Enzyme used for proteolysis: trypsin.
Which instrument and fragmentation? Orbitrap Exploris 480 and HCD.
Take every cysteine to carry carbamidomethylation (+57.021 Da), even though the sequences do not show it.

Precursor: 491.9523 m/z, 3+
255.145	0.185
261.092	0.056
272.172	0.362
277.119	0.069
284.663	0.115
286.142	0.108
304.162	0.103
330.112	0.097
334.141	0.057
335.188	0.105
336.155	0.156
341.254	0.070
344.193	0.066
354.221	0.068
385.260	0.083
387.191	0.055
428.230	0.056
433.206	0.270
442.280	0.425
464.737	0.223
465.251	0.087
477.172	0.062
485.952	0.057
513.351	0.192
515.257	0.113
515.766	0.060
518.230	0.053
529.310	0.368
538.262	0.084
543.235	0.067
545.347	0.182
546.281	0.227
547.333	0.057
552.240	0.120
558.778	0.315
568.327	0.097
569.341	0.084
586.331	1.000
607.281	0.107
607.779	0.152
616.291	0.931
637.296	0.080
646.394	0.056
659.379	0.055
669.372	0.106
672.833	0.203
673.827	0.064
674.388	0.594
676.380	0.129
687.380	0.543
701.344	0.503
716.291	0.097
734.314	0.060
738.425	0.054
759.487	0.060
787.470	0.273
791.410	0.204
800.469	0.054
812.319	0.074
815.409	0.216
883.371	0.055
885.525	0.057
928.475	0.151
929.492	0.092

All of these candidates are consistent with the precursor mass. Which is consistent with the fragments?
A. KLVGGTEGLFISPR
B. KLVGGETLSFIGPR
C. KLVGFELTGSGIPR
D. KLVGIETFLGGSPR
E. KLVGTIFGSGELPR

Candidate C, KLVGFELTGSGIPR.

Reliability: 0.99
Explained peaks: y2-17 at 255.145, y2 at 272.172, internal FE at 277.119, y6-18(2+) at 284.663, internal GFE at 334.141, y7-18(2+) at 335.188, b3 at 341.254, y7(2+) at 344.193, y3 at 385.260, internal VGFE at 433.206, y4 at 442.280, y9(2+) at 465.251, parent-18(3+) at 485.952, y5 at 529.310, b5 at 545.347, y6-18 at 568.327, y6 at 586.331, a6 at 646.394, y7-18 at 669.372, b6 at 674.388, y7 at 687.380, b7 at 787.470, y8 at 800.469, y9 at 929.492